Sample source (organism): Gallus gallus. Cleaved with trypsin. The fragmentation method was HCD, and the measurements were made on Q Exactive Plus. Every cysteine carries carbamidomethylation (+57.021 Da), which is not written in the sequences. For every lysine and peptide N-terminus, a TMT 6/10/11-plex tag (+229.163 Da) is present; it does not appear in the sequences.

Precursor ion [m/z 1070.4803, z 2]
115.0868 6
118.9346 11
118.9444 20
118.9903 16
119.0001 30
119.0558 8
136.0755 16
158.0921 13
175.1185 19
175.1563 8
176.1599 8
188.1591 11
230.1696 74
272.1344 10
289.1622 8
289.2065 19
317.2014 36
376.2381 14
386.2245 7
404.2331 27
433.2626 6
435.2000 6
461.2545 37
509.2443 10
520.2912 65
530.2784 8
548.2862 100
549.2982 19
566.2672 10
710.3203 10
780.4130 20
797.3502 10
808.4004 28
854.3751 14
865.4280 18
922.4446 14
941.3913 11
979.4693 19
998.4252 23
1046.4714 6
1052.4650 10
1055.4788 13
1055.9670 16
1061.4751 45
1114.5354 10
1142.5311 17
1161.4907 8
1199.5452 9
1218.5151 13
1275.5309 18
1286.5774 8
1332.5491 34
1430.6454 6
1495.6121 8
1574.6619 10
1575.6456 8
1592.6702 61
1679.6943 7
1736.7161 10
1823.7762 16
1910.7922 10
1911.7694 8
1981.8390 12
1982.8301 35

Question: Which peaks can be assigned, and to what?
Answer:
175.1185 → y1 +R
289.1622 → y3 +GG
509.2443 → y5 +GY
566.2672 → y6 +G
710.3203 → y8 +GS
797.3502 → y9 +S
854.3751 → y10 +G
941.3913 → y11 +S
998.4252 → y12 +G
1161.4907 → y13 +Y
1218.5151 → y14 +G
1275.5309 → y15 +G
1332.5491 → y16 +G
1495.6121 → y17 +Y
1592.6702 → y18 +P
1679.6943 → y19 +S
1736.7161 → y20 +G
1823.7762 → y21 +S
317.2014 → b1 +S
404.2331 → b2 +S
461.2545 → b3 +G
548.2862 → b4 +S
808.4004 → b6 +PY
865.4280 → b7 +G
922.4446 → b8 +G
979.4693 → b9 +G
1142.5311 → b10 +Y
1199.5452 → b11 +G
1286.5774 → b12 +S
1430.6454 → b14 +GS
158.0921 → y1-NH3
272.1344 → y3-NH3
435.2000 → y4-NH3
1575.6456 → y18-NH3
386.2245 → b2-H2O
530.2784 → b4-H2O
289.2065 → a1
376.2381 → a2
433.2626 → a3
520.2912 → a4
1114.5354 → a10
1061.4751 → precursor-H2O++
136.0755 → Y immonium
230.1696 → intact tag

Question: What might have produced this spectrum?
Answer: SSGSPYGGGYGSGSGSGGYGGR
Confidence: 99%

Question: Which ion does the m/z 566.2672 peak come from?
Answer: m/z 566.2672 is y6: the last 6 residues (GGYGGR), charge 1+.